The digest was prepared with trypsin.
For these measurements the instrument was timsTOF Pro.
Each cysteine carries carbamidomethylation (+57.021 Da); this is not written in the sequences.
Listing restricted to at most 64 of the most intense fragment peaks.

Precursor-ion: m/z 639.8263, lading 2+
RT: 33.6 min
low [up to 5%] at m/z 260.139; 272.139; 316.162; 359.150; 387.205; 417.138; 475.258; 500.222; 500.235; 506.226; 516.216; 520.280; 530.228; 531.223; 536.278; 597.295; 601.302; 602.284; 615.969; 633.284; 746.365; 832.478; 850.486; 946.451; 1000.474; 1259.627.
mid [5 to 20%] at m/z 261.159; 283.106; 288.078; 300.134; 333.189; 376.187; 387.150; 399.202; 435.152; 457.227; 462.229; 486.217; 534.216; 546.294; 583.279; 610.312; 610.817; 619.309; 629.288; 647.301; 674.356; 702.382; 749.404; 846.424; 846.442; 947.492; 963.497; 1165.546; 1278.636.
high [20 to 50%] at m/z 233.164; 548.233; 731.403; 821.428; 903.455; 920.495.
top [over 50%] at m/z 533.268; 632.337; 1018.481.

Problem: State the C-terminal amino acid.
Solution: Arginine, R.

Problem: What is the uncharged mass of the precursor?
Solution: Evaluating 2 × (m/z − 1.00728) gives 1277.638 Da.

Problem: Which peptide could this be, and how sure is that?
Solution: LFDGDVVAEASR
Reliability: strong
Other candidates: nothing close

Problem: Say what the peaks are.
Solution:
mz,ion
233.164,a2
261.159,b2
316.162,y3-NH3
333.189,y3
376.187,b3
387.150,int(DGDV)
435.152,int(FDGD)
462.229,y4
530.228,b5-H2O
533.268,y5
548.233,b5
583.279,y11++
619.309,a6
629.288,b6-H2O
632.337,y6
647.301,b6
731.403,y7
746.365,b7
846.424,y8
903.455,y9
946.451,b9
1000.474,y10-H2O
1018.481,y10
1165.546,y11
1278.636,p